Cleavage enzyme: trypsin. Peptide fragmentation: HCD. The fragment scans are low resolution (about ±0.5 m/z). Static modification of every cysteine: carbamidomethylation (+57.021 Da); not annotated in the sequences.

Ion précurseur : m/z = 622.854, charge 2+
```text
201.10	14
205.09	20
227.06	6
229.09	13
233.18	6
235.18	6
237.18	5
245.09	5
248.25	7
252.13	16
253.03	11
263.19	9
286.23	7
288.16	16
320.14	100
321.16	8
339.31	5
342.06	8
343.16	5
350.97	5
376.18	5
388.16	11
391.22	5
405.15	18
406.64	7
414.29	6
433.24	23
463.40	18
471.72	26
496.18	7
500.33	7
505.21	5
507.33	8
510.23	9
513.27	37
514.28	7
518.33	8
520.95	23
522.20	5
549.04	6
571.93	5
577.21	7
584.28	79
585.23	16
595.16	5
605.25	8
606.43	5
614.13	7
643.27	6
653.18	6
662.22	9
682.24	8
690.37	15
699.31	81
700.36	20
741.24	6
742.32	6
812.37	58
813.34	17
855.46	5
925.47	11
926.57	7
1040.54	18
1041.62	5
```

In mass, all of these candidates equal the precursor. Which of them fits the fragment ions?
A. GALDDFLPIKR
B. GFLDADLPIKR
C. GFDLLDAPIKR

GFDLLDAPIKR, choice C.

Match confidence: almost certain, 99%
Annotated peaks:
b3	320.14
y6	699.31
y5	584.28
y7	812.37
y4	513.27
b4	433.24
y9^2	520.95
y6 13C	700.36
b2	205.09
a4	405.15
y9	1040.54
y8^2	463.40
y7 13C	813.34
y5 13C	585.23
y8	925.47
y6-17	682.24
y8 13C	926.57
y4-17	496.18
y4 13C	514.28
y7^2	406.64
b6-18	643.27
y9 13C	1041.62